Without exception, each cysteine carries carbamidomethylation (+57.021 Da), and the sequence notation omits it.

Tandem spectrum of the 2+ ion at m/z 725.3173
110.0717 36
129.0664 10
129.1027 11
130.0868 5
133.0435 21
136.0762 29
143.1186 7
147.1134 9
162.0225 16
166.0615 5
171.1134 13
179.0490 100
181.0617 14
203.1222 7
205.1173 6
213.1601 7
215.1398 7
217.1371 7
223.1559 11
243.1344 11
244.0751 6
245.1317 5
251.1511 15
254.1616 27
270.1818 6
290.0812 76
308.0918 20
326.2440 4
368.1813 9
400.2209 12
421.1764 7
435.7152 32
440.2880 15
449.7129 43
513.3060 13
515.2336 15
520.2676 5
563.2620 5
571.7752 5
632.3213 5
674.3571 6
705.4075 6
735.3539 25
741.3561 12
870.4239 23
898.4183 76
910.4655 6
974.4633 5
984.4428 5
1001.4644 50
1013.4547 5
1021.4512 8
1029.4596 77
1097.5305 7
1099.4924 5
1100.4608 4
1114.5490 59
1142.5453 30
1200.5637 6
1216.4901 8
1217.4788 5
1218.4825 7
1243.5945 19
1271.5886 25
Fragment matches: y1 (179.0490), y2 (308.0918), y3 (421.1764), b2 (254.1616), b4 (520.2676), b7 (735.3539), b7²⁺ (368.1813), b8 (898.4183), b8²⁺ (449.7129), b9 (1029.4596), b9²⁺ (515.2336), b10 (1142.5453), b10²⁺ (571.7752), b11 (1271.5886), y2-H2O (290.0812), b10-NH3²⁺ (563.2620), a8 (870.4239), a9 (1001.4644), a10 (1114.5490), a11 (1243.5945), internal LE-CO (215.1398), internal ML-CO (217.1371), internal LE (243.1344), internal ML (245.1317), immonium H (110.0717), immonium C(cam) (133.0435), immonium Y (136.0762)
Best hit: RPHETGGYMLEC
Reliability: 99%
Other possibilities: none close
Mods: only the fixed ones | Chemical formula: C60H92N18O20S2 | Monoisotopic mass: 1448.6177 Da | Precursor error: +1.6 ppm | Matched intensity: 72% | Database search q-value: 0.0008 | Protein: Fibronectin (FN1, P02751) | Position in protein: 156-167 | Measured neutral mass: 1448.620 Da | Residues whose order the peaks leave open: R1-P2, H3-E4, T5-G7

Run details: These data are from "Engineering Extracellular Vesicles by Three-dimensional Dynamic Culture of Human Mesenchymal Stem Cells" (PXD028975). The sample is from Homo sapiens. The sample: strain: primary bone marrow mesenchymal stem cells; material: extracellular vesicles from conditioned medium; treatment: 3D dynamic aggregate culture; medium: alpha-MEM with 10% EV-depleted fetal bovine serum; extract: PEG precipitation, S-trap digest, high pH reversed-phase fractionation. The enzyme used for digestion was trypsin. MS used: Q Exactive HF.